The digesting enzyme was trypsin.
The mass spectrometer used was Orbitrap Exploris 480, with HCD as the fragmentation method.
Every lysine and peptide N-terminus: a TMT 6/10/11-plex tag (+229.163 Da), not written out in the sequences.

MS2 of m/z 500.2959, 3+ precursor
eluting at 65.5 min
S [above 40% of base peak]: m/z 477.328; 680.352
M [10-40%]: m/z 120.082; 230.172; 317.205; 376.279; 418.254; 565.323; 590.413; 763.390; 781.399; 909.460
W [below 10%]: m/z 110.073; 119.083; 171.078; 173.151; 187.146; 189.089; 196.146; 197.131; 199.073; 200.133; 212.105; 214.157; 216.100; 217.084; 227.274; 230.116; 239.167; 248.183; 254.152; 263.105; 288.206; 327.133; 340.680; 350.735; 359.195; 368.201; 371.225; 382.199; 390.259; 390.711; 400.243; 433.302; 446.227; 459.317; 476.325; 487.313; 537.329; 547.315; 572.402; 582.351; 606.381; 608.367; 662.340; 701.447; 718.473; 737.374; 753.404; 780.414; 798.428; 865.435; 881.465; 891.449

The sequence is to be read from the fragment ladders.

A precursor at m/z 500.2959 with charge 3+ means a neutral mass of 1497.866 Da.

y-ion series, C-terminus onward, starting at 19.018 (water plus a proton):
y1 376.279: +357.261 = K(+229.16)
y2 477.328: +101.049 = T
y3 590.413: +113.085 = L/I
y4 718.473: +128.060 = Q
Between the last y ion and the whole peptide (MH+): 780.40 = a gap (residues unknown)

b series, N-terminal end first, starting from the mass of a proton (1.007):
b1 317.205: +316.198 = S with the terminal +229.16
b2 418.254: +101.049 = T
b3 565.323: +147.069 = F
b4 680.352: +115.029 = D
b5 781.399: +101.047 = T
b6 909.460: +128.061 = Q
Last b ion to MH+ minus water: 571.40 = a gap (residues unknown)

STFDTQITK matches; calculated mass 1497.844 Da. Caveat: nothing in these steps tells L from I.

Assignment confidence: very high, 99%
Ions assigned:
- 120.08: imm F
- 189.09: int DT-CO
- 199.07: int DT-H2O
- 212.11: int TQ-H2O
- 217.08: int DT
- 230.12: int TQ
- 230.17: whole tag
- 239.17: y2 2+
- 263.11: int FD
- 317.21: b1
- 350.74: y4-H2O 2+
- 376.28: y1
- 390.26: a2
- 400.24: b2-H2O
- 418.25: b2
- 459.32: y2-H2O
- 477.33: y2
- 537.33: a3
- 547.32: b3-H2O
- 565.32: b3
- 572.40: y3-H2O
- 590.41: y3
- 662.34: b4-H2O
- 680.35: b4
- 701.45: y4-NH3
- 718.47: y4
- 753.40: a5
- 763.39: b5-H2O
- 781.40: b5
- 881.47: a6
- 891.45: b6-H2O
- 909.46: b6